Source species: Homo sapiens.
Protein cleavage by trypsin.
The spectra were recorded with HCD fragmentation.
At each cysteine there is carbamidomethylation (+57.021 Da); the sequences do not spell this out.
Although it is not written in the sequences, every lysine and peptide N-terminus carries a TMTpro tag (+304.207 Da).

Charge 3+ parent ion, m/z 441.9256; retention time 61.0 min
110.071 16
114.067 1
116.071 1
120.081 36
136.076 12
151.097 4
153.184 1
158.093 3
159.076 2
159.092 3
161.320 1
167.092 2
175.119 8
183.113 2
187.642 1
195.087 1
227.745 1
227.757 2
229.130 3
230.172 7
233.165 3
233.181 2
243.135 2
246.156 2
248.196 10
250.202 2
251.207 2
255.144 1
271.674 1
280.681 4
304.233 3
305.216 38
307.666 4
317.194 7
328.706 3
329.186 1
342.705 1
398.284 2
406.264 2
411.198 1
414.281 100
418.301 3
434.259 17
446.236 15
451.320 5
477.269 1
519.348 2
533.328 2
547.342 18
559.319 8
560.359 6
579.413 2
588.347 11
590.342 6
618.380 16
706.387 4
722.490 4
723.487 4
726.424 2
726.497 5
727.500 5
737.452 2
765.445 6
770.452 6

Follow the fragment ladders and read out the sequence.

Neutral precursor mass: 1322.755 Da, from m/z 441.9256 at charge 3+.

In the y series, reading runs from the C-terminus and begins at water plus a proton (19.018):
y1 175.119: +156.101 = R
y2 246.156: +71.037 = A
y3 317.194: +71.038 = A
y4 446.236: +129.042 = E
y5 559.319: +113.083 = L/I
y6 706.387: +147.068 = F
Spacing between the final y ion and MH+: 617.38 = a gap, left open

Take a proton (1.007) as the start and read the b series from the N-terminus:
b1 434.259: +433.252 = E with the terminal +304.21
b2 547.342: +113.083 = L/I
b3 618.380: +71.038 = A
b4 765.445: +147.065 = F

We match the spectrum to ELAFLEAAR, calculated mass 1322.752 Da. Telling L from I takes more than these masses.

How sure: very strong, 99%
Peak identities:
m/z 175.119: y1 +R
m/z 246.156: y2 +A
m/z 317.194: y3 +A
m/z 446.236: y4 +E
m/z 559.319: y5 +L
m/z 706.387: y6 +F
m/z 434.259: b1 +E
m/z 547.342: b2 +L
m/z 618.380: b3 +A
m/z 765.445: b4 +F
m/z 158.093: y1-NH3
m/z 229.130: y2-NH3
m/z 406.264: a1
m/z 519.348: a2
m/z 737.452: a4
m/z 120.081: immonium F
m/z 305.216: tag ion